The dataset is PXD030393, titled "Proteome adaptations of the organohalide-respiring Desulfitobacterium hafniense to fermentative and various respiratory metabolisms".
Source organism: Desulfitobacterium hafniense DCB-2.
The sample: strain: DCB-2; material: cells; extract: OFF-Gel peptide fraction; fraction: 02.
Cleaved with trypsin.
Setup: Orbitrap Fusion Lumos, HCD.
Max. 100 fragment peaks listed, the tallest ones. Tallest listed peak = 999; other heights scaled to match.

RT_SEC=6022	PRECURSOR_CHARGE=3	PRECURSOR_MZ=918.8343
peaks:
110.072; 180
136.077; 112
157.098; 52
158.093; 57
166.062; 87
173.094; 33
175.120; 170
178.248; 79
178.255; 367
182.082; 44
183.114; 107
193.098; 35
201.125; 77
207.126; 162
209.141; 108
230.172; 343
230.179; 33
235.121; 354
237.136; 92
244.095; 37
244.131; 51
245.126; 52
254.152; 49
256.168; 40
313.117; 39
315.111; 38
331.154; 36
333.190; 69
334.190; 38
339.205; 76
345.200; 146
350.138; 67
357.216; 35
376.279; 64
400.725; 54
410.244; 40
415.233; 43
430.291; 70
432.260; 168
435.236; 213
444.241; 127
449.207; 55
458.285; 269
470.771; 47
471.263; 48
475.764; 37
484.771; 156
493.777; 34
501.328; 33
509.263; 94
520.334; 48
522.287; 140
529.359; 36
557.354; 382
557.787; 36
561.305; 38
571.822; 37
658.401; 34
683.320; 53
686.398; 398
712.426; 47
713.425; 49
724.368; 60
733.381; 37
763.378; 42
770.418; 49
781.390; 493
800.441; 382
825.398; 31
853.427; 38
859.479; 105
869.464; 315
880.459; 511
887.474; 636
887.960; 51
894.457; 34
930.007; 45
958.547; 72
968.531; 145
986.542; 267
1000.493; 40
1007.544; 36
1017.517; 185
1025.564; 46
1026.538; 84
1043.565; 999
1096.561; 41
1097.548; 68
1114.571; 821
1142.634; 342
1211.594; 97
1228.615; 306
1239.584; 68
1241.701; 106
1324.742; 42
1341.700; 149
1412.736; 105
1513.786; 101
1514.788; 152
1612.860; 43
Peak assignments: y1+ 175.120; y3+ 333.190; y4+ 432.260; y5+ 561.305; y6+ 724.368; y7+ 781.390; y8+ 880.459; y9+ 1017.517; y9++ 509.263; y10+ 1114.571; y10++ 557.787; y11+ 1228.615; y12+ 1341.700; y13+ 1412.736; y14+ 1513.786; y15+ 1612.860; y21+++ 733.381; b1+ 345.200; b2+ 458.285; b3+ 557.354; b4+ 686.398; b5+ 800.441; b6+ 887.474; b7+ 986.542; b8+ 1043.565; b9+ 1142.634; b10+ 1241.701; y1-NH3+ 158.093; y2-NH3+ 245.126; y4-NH3+ 415.233; y7-H2O+ 763.378; y9-NH3+ 1000.493; y10-H2O+ 1096.561; y10-NH3+ 1097.548; y11-NH3+ 1211.594; b6-H2O+ 869.464; b7-H2O+ 968.531; b8-H2O+ 1025.564; b8-NH3+ 1026.538; b11-H2O+ 1324.742; b18-NH3++ 1007.544; a2+ 430.291; a3+ 529.359; a4+ 658.401; a6+ 859.479; a7+ 958.547; int VG 157.098; int TA 173.094; int VT-H2O 183.114; int VT 201.125; int PH-CO 207.126; int HV-CO 209.141; int PH 235.121; int HV 237.136; int EN 244.095; int SVG 244.131; int VGV 256.168; int PHV 334.190; int GYE 350.138; int GVVT 357.216; int VGYE 449.207; int PHVGYE 683.320; imm. H 110.072; imm. Y 136.077; intact tag 230.172; y14+ isotope 1514.788
Likeliest peptide: (+229.16)-DLVENSVGVVTAINPHVGYEVASR
P(correct): 0.99
Modifications: a TMT 6/10/11-plex tag on the N-terminus
Matched intensity: 82%
Bonds covered: 22 of 23
Source protein: Aspartate ammonia-lyase (Dhaf_4355, B8FVF8)
Protein positions: 396-419
Organism: Desulfitobacterium hafniense
Neutral mass: 2753.481 Da